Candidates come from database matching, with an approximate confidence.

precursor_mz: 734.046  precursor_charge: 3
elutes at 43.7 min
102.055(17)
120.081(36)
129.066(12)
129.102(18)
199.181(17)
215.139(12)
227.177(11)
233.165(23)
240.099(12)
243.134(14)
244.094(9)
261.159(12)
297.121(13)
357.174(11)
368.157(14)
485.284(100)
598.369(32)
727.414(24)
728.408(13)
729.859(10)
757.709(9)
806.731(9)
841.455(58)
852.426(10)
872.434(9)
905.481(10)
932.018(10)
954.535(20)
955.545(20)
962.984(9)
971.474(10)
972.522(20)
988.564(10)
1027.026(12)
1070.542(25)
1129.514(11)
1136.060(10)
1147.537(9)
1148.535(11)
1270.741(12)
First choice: EQGALDKFEEVLNEIPNVR (highly likely, 90%)
Elemental formula: C96H154N26O33
Theoretical neutral mass: 2199.1172 Da
Cleavages seen: 6 of 18
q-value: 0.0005
Protein match: Pyruvate carboxylase subunit B (pycB, Q6M0D1)
Species: Methanococcus maripaludis
Observed mass: 2199.116 Da
Stretches of unproven order: E1-E10, P16-R19
Annotated peaks: 102.055 -> a1+; 120.081 -> Imm-F; 129.066 -> int(GA); 215.139 -> int(EI-CO); 240.099 -> b2-H2O+; 243.134 -> int(EI); 244.094 -> int(NE); 297.121 -> b3-H2O+; 368.157 -> b4-H2O+; 485.284 -> y4+; 598.369 -> y5+; 727.414 -> y6+; 841.455 -> y7+; 954.535 -> y8+; 955.545 -> y8+ iso1; 1129.514 -> b10-H2O+; 1147.537 -> b10+; 1148.535 -> b10+ iso1

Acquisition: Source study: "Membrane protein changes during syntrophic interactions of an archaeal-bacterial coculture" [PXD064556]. Organisms in this study: Nitratidesulfovibrio vulgaris str. Hildenborough and Methanococcus maripaludis S2. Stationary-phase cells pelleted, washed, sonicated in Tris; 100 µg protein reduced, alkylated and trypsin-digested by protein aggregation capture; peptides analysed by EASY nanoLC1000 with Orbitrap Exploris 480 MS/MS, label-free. Proteolytic enzyme: trypsin. Instrument and fragmentation method: Orbitrap Exploris 480, HCD.